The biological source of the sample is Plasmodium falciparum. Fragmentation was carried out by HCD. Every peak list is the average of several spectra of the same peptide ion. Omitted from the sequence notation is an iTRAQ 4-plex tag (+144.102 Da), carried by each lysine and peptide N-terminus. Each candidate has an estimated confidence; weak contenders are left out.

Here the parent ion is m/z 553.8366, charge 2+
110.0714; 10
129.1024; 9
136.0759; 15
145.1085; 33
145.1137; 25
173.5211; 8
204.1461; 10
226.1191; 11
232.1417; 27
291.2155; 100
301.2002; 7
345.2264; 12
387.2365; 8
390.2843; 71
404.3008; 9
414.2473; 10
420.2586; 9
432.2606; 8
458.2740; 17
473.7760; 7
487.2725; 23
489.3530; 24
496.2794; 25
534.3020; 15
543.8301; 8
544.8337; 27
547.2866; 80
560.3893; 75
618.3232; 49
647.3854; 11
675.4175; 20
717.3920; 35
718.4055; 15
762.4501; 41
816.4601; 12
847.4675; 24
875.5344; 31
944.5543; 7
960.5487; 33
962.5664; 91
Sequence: SLSDAVVK
Certainty: 0.99
Modifications: only the fixed ones
Elemental formula: C43[13C]6H87N11[15N]2O15
Calculated monoisotopic mass: 1105.6587 Da
Share of listed intensity explained: 65%
Residues whose order the peaks leave open: none
Ions assigned: y1+ at 291.2155 | y2+ at 390.2843 | y3+ at 489.3530 | y4+ at 560.3893 | y5+ at 675.4175 | y6+ at 762.4501 | y7+ at 875.5344 | b1+ at 232.1417 | b2+ at 345.2264 | b3+ at 432.2606 | b4+ at 547.2866 | b5+ at 618.3232 | b6+ at 717.3920 | b7+ at 816.4601 | b3-H2O+ at 414.2473 | a1+ at 204.1461 | precursor-H2O++ at 544.8337 | whole tag at 145.1085 | b6+ iso1 at 718.4055